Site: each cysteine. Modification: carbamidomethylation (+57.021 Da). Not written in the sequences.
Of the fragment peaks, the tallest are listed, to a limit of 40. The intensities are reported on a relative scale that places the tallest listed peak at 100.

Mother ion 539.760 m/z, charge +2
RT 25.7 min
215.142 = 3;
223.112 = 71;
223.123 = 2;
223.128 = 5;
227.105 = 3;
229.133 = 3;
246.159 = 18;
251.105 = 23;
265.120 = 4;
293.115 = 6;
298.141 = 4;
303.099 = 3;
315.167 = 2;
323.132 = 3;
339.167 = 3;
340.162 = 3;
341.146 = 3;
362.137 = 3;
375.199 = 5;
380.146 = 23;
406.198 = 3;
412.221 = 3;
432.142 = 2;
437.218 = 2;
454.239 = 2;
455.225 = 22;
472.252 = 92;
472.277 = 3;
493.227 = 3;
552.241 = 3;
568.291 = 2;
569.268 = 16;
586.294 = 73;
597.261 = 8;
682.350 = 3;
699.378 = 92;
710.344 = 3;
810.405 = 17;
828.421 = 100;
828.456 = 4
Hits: none found
Observed mass: 1077.505 Da

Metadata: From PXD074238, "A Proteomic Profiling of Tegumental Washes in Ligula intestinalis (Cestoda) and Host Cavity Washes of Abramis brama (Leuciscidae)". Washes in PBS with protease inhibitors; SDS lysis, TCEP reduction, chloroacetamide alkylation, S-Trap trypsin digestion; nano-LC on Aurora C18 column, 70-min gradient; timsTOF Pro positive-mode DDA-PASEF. The enzyme used for digestion was trypsin. The experiment used timsTOF Pro as its mass spectrometer.